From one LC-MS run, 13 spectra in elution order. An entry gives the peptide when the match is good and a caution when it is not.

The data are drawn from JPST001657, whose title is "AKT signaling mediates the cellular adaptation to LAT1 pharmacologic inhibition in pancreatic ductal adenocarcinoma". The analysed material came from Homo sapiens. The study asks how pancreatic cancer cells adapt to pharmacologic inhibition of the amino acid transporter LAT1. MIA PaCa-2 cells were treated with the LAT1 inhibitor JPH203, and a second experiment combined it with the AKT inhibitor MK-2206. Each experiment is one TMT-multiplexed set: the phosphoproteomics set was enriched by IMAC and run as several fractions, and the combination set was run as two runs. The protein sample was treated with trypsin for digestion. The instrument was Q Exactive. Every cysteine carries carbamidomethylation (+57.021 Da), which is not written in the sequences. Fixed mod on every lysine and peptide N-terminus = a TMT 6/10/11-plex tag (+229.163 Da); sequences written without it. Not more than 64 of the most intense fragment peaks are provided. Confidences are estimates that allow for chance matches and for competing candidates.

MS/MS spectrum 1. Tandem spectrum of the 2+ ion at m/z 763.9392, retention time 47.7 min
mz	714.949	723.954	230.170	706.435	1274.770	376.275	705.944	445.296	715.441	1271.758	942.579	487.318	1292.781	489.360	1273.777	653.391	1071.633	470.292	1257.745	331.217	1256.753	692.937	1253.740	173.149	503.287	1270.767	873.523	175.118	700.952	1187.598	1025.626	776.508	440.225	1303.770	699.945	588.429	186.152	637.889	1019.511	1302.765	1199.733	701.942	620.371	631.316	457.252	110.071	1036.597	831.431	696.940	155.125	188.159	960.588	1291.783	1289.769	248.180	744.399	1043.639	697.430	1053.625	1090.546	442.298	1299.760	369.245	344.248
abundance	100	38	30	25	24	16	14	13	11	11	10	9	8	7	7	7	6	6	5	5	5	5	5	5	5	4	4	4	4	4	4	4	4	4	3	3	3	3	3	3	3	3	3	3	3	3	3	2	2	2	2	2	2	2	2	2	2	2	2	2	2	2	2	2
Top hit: TRPS[Phospho]STVIK
Match confidence: fairly high
Could also be: -
Peak annotations:
- 230.17: tag ion
- 331.22: b1
- 376.28: y1
- 470.29: b2-NH3
- 487.32: b2
- 489.36: y2
- 588.43: y3
- 653.39: b4-H3PO4
- 714.95: parent-H3PO4(2+)
- 776.51: y5
- 942.58: y7-H3PO4
- 1053.63: b8-H3PO4

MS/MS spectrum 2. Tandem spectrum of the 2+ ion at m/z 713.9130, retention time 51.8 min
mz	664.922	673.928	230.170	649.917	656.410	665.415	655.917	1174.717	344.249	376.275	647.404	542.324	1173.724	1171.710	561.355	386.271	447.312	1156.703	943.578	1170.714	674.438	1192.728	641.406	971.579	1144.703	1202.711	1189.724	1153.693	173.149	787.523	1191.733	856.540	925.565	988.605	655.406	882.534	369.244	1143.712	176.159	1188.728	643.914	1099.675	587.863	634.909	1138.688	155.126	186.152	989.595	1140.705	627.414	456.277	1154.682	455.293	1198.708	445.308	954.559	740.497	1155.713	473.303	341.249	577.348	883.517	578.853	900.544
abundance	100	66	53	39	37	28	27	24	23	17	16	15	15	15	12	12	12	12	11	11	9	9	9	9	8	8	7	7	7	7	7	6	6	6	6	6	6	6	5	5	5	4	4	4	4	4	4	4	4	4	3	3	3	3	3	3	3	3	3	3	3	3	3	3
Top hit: RSS[Phospho]LLNAK
Match confidence: high
Could also be: -
Peak annotations:
- 230.17: tag ion
- 376.28: y1
- 386.27: b1
- 445.31: a2
- 447.31: y2
- 455.29: b2-H2O
- 456.28: b2-NH3
- 473.30: b2
- 542.32: b3-H3PO4
- 561.36: y3
- 655.41: b4-H3PO4
- 664.92: parent-H3PO4(2+)
- 674.44: y4
- 787.52: y5
- 856.54: y6-H3PO4
- 882.53: b6-H3PO4
- 943.58: y7-H3PO4

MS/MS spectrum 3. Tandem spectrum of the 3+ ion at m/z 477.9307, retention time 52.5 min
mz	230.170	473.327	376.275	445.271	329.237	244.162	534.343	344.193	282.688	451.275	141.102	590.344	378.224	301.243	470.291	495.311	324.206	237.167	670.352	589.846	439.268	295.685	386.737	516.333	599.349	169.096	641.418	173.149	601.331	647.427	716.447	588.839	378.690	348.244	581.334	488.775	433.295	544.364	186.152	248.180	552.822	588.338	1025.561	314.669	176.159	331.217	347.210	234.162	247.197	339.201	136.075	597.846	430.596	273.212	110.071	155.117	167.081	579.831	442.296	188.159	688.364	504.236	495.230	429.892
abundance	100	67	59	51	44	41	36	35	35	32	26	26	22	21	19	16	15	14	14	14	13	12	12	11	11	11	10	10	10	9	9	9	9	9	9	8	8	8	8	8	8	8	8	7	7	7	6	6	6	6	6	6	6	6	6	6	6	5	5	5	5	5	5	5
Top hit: TRMS[Phospho]LGTK
Match confidence: high
Could also be: -
Peak annotations:
- 230.17: tag ion
- 244.16: b2(2+)
- 331.22: b1
- 344.19: b4-H3PO4(2+)
- 376.28: y1
- 445.27: parent-H3PO4(3+)
- 470.29: b2-NH3
- 516.33: y3-H2O
- 534.34: y3
- 601.33: b3-NH3
- 647.43: y4
- 716.45: y5-H3PO4

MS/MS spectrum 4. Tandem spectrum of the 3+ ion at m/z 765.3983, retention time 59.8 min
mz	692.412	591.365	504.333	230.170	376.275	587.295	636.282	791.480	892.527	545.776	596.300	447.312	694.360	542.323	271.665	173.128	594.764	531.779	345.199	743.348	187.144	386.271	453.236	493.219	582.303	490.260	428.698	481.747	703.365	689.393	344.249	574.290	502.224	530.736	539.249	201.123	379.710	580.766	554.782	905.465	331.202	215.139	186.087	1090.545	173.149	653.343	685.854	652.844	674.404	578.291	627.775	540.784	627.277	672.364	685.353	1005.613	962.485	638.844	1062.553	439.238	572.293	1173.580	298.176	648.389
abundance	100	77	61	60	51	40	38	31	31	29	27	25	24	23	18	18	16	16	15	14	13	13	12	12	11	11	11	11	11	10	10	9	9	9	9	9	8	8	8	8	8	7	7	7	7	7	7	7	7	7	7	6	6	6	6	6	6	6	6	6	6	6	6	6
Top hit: RSS[Phospho]FSEGQTLTVTSGAK
Match confidence: medium
Could also be: RS[Phospho]SFSEGQTLTVTSGAK [very low]
The fragments leave the site open.
Peak annotations for the leading candidate:
- 173.13: internal TV-CO
- 186.09: internal GQ
- 187.14: internal TL-CO
- 201.12: internal TV
- 215.14: internal TL
- 230.17: tag ion
- 271.67: b3-H3PO4(2+)
- 345.20: b4-H3PO4(2+)
- 376.28: y1
- 386.27: b1
- 428.70: b5-H2O(2+)
- 447.31: y2
- 453.24: b6-H3PO4(2+)
- 481.75: b7-H3PO4(2+)
- 493.22: b6-H2O(2+)
- 502.22: b6(2+)
- 504.33: y3
- 530.74: b7(2+)
- 542.32: b3-H3PO4
- 545.78: b8-H3PO4(2+)
- 591.37: y4
- 594.76: b8(2+)
- 596.30: b9-H3PO4(2+)
- 636.28: b9-H2O(2+)
- 652.84: b10-H3PO4(2+)
- 653.34: b10-H3PO4(2+)+i
- 674.40: y5-H2O
- 689.39: b4-H3PO4
- 692.41: y5
- 703.37: b11-H3PO4(2+)
- 743.35: b11-H2O(2+)
- 791.48: y6
- 892.53: y7
- 905.47: b6-H3PO4
- 962.49: b7-H3PO4
- 1005.61: y8
- 1090.55: b8-H3PO4

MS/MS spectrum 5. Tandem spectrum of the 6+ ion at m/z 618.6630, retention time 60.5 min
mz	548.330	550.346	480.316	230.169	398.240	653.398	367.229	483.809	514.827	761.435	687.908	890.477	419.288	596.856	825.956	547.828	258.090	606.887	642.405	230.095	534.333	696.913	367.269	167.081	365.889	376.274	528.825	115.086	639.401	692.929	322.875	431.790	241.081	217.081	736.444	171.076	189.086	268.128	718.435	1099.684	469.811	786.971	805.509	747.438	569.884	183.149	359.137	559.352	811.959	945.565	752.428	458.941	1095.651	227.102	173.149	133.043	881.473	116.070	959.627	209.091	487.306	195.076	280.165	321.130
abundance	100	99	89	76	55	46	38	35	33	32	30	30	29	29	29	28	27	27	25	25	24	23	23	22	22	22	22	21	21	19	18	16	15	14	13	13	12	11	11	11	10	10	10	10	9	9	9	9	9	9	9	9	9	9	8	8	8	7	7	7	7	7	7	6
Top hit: HIKEEPLSEEEPCTSTAIAS[Phospho]PEKK
Match confidence: high
Could also be: -
Peak annotations:
- 133.04: imm. C(cam)
- 171.08: internal TS-H2O
- 189.09: internal TS
- 209.09: internal EP-H2O
- 217.08: internal SE
- 227.10: internal EP
- 230.10: internal PC-CO
- 230.17: tag ion
- 258.09: internal PC
- 322.88: b4(3+)
- 359.14: internal PCT
- 365.89: b5(3+)
- 367.23: b1
- 367.27: y2(2+)
- 376.27: y1
- 398.24: b6(3+)
- 419.29: b3(2+)
- 431.79: y3(2+)
- 480.32: b2
- 483.81: b4(2+)
- 487.31: internal KE
- 514.83: y5-H3PO4(2+)
- 548.33: b5(2+)
- 550.35: y6-H3PO4(2+)
- 596.86: b6(2+)
- 606.89: y7-H3PO4(2+)
- 642.41: y8-H3PO4(2+)
- 653.40: b7(2+)
- 687.91: b8-H2O(2+)
- 692.93: y9-H3PO4(2+)
- 696.91: b8(2+)
- 736.44: y10-H3PO4(2+)
- 752.43: b9-H2O(2+)
- 761.44: b9(2+)
- 786.97: y11-H3PO4(2+)
- 825.96: b10(2+)
- 881.47: b11-H2O(2+)
- 890.48: b11(2+)
- 959.63: y4
- 1095.65: b5
- 1099.68: y6-H3PO4

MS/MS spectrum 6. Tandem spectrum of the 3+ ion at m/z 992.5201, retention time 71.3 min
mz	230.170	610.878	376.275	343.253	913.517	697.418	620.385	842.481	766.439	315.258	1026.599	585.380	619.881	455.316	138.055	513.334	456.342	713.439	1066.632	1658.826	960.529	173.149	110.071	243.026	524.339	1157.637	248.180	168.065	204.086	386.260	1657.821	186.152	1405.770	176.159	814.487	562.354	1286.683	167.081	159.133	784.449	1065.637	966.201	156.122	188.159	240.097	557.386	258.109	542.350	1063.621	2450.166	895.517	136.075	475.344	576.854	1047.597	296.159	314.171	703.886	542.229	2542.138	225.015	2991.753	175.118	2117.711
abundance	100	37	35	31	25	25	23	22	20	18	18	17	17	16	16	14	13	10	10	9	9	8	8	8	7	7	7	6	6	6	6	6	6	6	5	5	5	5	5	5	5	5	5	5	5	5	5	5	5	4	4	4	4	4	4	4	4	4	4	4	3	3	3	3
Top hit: LLEQEALMEQQDPKS[Phospho]PSHK
Match confidence: high
Could also be: -
Peak annotations:
- 110.07: imm. H
- 230.17: tag ion
- 240.10: internal EQ-H2O
- 258.11: internal EQ
- 296.16: internal EAL-H2O
- 314.17: internal EAL
- 315.26: a1
- 343.25: b1
- 376.28: y1
- 455.32: internal PK
- 456.34: b2
- 513.33: y2
- 557.39: a3
- 562.35: y6-H3PO4(2+)
- 585.38: b3
- 610.88: y7-H3PO4(2+)
- 697.42: y4
- 713.44: b4
- 766.44: y5-H3PO4
- 814.49: a5
- 842.48: b5
- 913.52: b6
- 1026.60: b7
- 1157.64: b8
- 1286.68: b9
- 1657.82: b12
- 1658.83: b12+i

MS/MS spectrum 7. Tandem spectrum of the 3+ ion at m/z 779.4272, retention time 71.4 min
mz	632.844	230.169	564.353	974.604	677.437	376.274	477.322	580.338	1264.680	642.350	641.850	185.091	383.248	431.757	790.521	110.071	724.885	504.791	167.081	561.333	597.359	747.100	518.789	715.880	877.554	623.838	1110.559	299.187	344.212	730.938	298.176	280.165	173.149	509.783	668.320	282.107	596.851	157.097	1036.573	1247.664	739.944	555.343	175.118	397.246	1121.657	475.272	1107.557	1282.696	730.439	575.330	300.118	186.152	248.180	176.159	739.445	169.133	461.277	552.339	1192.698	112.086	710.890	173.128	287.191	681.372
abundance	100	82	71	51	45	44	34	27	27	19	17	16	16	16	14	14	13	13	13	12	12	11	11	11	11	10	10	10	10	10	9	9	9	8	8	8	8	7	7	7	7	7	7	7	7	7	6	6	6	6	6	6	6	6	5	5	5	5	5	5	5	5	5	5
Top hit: GGPRPVS[Phospho]SSIDPSLLSTK
Match confidence: fairly high
Could also be: -
Peak annotations:
- 112.09: imm. R-NH3
- 157.10: internal PS-CO
- 167.08: internal PS-H2O
- 185.09: internal PS
- 230.17: tag ion
- 280.17: internal PSL-H2O
- 282.11: internal DPS-H2O
- 287.19: b1
- 298.18: internal PSL
- 299.19: b4(2+)
- 300.12: internal DPS
- 344.21: b2
- 376.27: y1
- 397.25: b6(2+)
- 431.76: b7-H3PO4(2+)
- 475.27: b8-H3PO4(2+)
- 477.32: y2
- 518.79: b9-H3PO4(2+)
- 564.35: y3
- 575.33: b10-H3PO4(2+)
- 580.34: b4-NH3
- 597.36: b4
- 632.84: b11-H3PO4(2+)
- 677.44: y4
- 681.37: b12-H3PO4(2+)
- 724.89: b13-H3PO4(2+)
- 790.52: y5
- 877.55: y6
- 974.60: y7
- 1036.57: b9-H3PO4
- 1264.68: b11-H3PO4

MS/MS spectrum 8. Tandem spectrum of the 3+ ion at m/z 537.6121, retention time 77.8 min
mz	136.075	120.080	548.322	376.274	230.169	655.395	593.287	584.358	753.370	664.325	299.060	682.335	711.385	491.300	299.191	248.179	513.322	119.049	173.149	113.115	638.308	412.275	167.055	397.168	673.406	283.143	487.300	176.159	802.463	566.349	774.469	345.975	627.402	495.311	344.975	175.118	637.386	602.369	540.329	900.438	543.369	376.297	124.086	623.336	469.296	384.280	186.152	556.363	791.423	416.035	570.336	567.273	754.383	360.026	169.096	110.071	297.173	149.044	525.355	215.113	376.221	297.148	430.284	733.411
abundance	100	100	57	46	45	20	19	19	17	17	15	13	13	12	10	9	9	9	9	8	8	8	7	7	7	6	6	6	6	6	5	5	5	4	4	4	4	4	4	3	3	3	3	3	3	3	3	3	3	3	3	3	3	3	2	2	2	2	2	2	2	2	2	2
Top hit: S[Phospho]LTAAFYGDK
Match confidence: high
Could also be: -
Peak annotations:
- 120.08: imm. F
- 136.08: imm. Y
- 230.17: tag ion
- 376.27: y1
- 397.17: b1
- 412.28: b2-H3PO4
- 491.30: y2
- 513.32: b3-H3PO4
- 548.32: y3
- 584.36: b4-H3PO4
- 593.29: b3-H2O
- 655.40: b5-H3PO4
- 664.33: b4-H2O
- 682.34: b4
- 711.39: y4
- 753.37: b5
- 802.46: b6-H3PO4
- 900.44: b6

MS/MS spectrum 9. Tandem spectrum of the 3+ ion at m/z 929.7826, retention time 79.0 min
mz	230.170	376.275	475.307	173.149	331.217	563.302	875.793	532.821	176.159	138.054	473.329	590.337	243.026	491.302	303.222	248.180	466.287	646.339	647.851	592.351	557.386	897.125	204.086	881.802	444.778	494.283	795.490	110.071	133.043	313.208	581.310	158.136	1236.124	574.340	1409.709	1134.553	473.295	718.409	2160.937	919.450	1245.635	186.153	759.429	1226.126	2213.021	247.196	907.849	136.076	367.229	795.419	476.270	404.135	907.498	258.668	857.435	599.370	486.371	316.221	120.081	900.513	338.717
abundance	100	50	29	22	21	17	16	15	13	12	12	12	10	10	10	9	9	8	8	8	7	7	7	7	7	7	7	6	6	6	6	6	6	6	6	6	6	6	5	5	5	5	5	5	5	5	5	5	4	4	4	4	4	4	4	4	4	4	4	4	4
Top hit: TYS[Phospho]M[Oxidation]ICLAIDDDDKTDK
Match confidence: high
Could also be: -
Peak annotations:
- 133.04: imm. C(cam)
- 136.08: imm. Y
- 230.17: tag ion
- 303.22: a1
- 331.22: b1
- 376.28: y1
- 466.29: a2
- 473.30: y2-H2O
- 475.31: y4(2+)
- 476.27: b2-H2O
- 491.30: y2
- 494.28: b2
- 532.82: y5(2+)
- 563.30: b3-H3PO4
- 574.34: y3-H2O
- 590.34: y6(2+)
- 592.35: y3
- 647.85: y7(2+)
- 897.13: parent-H3PO4(3+)
- 1409.71: y8

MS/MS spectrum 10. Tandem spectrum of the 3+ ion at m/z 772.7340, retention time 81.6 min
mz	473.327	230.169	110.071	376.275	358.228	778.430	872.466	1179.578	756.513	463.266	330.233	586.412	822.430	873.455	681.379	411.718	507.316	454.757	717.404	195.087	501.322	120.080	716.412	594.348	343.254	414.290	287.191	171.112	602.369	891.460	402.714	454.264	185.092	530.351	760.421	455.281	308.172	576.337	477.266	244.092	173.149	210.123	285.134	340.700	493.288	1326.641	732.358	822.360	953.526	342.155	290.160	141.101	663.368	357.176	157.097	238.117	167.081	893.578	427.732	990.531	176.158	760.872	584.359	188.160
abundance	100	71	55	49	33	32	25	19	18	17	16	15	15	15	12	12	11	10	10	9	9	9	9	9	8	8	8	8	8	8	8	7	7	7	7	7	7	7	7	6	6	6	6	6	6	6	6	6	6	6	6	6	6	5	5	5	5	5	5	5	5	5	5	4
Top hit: LASTNS[Phospho]SVLGADLPSSMK
Match confidence: medium
Could also be: LASTNSS[Phospho]VLGADLPSSMK [very low]
The fragments leave the site open.
Peak annotations for the leading candidate:
- 230.17: tag ion
- 244.09: internal GAD
- 343.25: b1
- 357.18: internal LGAD
- 376.28: y1
- 414.29: b2
- 473.33: a3
- 501.32: b3
- 507.32: y2
- 576.34: y3-H2O
- 584.36: b4-H2O
- 594.35: y3
- 602.37: b4
- 663.37: y4-H2O
- 681.38: y4
- 716.41: b5
- 760.42: y5-H2O
- 778.43: y5
- 872.47: b7-H3PO4

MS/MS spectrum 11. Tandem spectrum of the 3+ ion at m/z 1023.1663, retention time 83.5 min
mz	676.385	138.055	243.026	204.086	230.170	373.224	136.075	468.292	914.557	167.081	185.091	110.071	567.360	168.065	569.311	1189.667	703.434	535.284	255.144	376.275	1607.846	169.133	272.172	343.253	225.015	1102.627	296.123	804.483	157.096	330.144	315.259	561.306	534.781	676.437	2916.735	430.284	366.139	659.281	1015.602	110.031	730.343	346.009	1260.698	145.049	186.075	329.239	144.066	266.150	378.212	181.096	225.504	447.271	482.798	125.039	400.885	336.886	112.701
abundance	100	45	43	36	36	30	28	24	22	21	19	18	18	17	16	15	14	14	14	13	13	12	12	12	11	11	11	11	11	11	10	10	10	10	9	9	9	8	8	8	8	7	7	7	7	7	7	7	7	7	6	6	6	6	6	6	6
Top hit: ISYT[Phospho]PPES[Phospho]PVPSYASSTPLHVPVPR
Match confidence: high
Could also be: -
Peak annotations:
- 110.07: imm. H
- 136.08: imm. Y
- 230.17: tag ion
- 255.14: y2-NH3
- 272.17: y2
- 315.26: a1
- 343.25: b1
- 430.28: b2
- 447.27: internal PLHV
- 468.29: y4
- 567.36: y5
- 676.39: b4-H3PO4
- 914.56: y8
- 1015.60: y9
- 1102.63: y10
- 1189.67: y11
- 1260.70: y12
- 1607.85: y15

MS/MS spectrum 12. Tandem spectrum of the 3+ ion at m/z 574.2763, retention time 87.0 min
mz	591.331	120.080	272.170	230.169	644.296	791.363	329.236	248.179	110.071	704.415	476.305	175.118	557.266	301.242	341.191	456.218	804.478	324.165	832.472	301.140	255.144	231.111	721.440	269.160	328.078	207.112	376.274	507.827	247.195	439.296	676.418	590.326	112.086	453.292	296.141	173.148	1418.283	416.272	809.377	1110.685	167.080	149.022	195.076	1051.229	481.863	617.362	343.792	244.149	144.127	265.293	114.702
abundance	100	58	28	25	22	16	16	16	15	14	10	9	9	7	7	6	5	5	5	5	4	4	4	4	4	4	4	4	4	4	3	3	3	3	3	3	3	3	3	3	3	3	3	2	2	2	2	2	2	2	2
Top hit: VFDLQFSTDS[Phospho]PR
Match confidence: high
Could also be: -
Peak annotations:
- 112.09: imm. R-NH3
- 120.08: imm. F
- 175.12: y1
- 230.17: tag ion
- 255.14: y2-NH3
- 272.17: y2
- 301.24: a1
- 329.24: b1
- 341.19: y3-H3PO4
- 456.22: y4-H3PO4
- 476.31: b2
- 557.27: y5-H3PO4
- 591.33: b3
- 644.30: y6-H3PO4
- 676.42: a4
- 704.42: b4
- 791.36: y7-H3PO4
- 804.48: a5
- 832.47: b5

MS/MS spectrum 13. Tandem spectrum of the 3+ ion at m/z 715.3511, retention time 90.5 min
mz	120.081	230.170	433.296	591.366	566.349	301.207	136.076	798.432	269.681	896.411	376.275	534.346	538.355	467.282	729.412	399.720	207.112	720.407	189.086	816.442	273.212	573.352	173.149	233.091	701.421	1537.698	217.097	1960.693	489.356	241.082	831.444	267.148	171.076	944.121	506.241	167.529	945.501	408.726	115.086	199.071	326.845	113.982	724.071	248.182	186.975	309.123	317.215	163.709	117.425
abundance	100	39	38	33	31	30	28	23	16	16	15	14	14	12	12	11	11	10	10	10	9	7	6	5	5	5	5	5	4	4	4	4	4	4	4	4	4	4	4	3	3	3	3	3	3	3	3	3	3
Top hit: APS[Phospho]VYSFFSEEGTGK
Match confidence: high
Could also be: -
Peak annotations:
- 120.08: imm. F
- 136.08: imm. Y
- 230.17: tag ion
- 273.21: a1
- 301.21: b1
- 376.28: y1
- 433.30: y2
- 467.28: b3-H3PO4
- 534.35: y3
- 566.35: b4-H3PO4
- 573.35: y4-H2O
- 591.37: y4
- 720.41: y5
- 729.41: b5-H3PO4
- 816.44: b6-H3PO4
- 831.44: y6-H2O
- 896.41: b6-H2O